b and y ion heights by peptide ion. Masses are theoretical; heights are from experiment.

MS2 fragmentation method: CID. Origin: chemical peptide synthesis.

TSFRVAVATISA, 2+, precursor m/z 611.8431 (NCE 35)
```text
1. 177.087=6 <y(2)>
2. 290.171=17 <y(3)>
3. 391.219=22 <y(4)>
4. 444.269=5 <y(9)++>
5. 462.256=44 <y(5)>
6. 467.261=28 <b(9)++>
7. 492.257=8 <b(4)>
8. 517.803=16 <y(10)++>
9. 523.803=81 <b(10)++>
10. 561.324=22 <y(6)>
11. 567.319=100 <b(11)++>
12. 591.325=9 <b(5)>
13. 632.361=5 <y(7)>
14. 662.362=23 <b(6)>
15. 731.430=3 <y(8)>
16. 761.430=81 <b(7)>
17. 832.468=55 <b(8)>
18. 933.515=55 <b(9)>
19. 1034.599=5 <y(10)>
20. 1046.599=61 <b(10)>
```

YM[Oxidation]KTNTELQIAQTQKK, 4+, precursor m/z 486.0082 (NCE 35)
```text
1. 147.113=4 <y(1)>
2. 252.661=2 <y(4)++>
3. 275.208=2 <y(2)>
4. 311.106=8 <b(2)>
5. 315.522=1 <y(8)+++>
6. 316.690=4 <y(5)++>
7. 327.649=2 <b(5)++>
8. 352.208=15 <y(6)++>
9. 353.217=7 <y(9)+++>
10. 378.173=3 <b(6)++>
11. 396.231=1 <y(10)+++>
12. 403.266=6 <y(3)>
13. 408.751=23 <y(7)++>
14. 429.914=6 <y(11)+++>
15. 439.201=3 <b(3)>
16. 442.695=11 <b(7)++>
17. 467.928=12 <y(12)+++>
18. 472.780=47 <y(8)++>
19. 499.237=12 <b(8)++>
20. 504.314=23 <y(4)>
21. 529.322=54 <y(9)++>
22. 540.249=3 <b(4)>
23. 544.309=53 <y(14)+++>
24. 563.266=40 <b(9)++>
25. 593.843=100 <y(10)++>
26. 598.973=3 <b(15)+++>
27. 619.808=11 <b(10)++>
28. 632.373=39 <y(5)>
29. 644.367=19 <y(11)++>
30. 654.292=5 <b(5)>
31. 655.326=3 <b(11)++>
32. 701.388=3 <y(12)++>
33. 703.410=22 <y(6)>
34. 719.356=2 <b(12)++>
35. 751.912=8 <y(13)++>
36. 755.339=2 <b(6)>
37. 815.960=2 <y(14)++>
38. 816.494=10 <y(7)>
39. 884.382=4 <b(7)>
40. 997.466=1 <b(8)>
41. 1125.525=1 <b(9)>
```

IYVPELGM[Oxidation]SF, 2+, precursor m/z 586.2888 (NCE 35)
```text
1. 166.086=1 <y(1)>
2. 253.118=4 <y(2)>
3. 277.155=36 <b(2)>
4. 376.223=42 <b(3)>
5. 400.154=1 <y(3)>
6. 457.175=18 <y(4)>
7. 473.276=2 <b(4)>
8. 570.259=33 <y(5)>
9. 602.318=22 <b(5)>
10. 699.302=1 <y(6)>
11. 715.403=30 <b(6)>
12. 772.424=1 <b(7)>
13. 796.355=100 <y(7)>
14. 895.423=2 <y(8)>
15. 919.459=6 <b(8)>
16. 1006.491=5 <b(9)>
```

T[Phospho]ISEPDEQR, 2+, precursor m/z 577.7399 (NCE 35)
```text
1. 175.119=2 <y(1)>
2. 295.105=44 <b(2)>
3. 303.178=9 <y(2)>
4. 382.137=14 <b(3)>
5. 387.175=1 <y(6)++>
6. 430.691=4 <y(7)++>
7. 432.220=5 <y(3)>
8. 487.233=2 <y(8)++>
9. 511.180=27 <b(4)>
10. 547.247=2 <y(4)>
11. 644.300=100 <y(5)>
12. 723.260=1 <b(6)>
13. 773.342=29 <y(6)>
14. 852.302=5 <b(7)>
15. 860.374=87 <y(7)>
```

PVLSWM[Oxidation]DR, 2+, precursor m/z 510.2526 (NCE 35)
```text
1. 175.119=3 <y(1)>
2. 197.128=33 <b(2)>
3. 290.146=3 <y(2)>
4. 310.213=15 <b(3)>
5. 355.650=1 <y(5)++>
6. 397.245=9 <b(4)>
7. 412.192=4 <y(6)++>
8. 437.181=8 <y(3)>
9. 461.726=3 <y(7)++>
10. 623.261=18 <y(4)>
11. 710.293=50 <y(5)>
12. 730.359=1 <b(6)>
13. 823.377=100 <y(6)>
14. 845.386=6 <b(7)>
15. 922.445=5 <y(7)>
```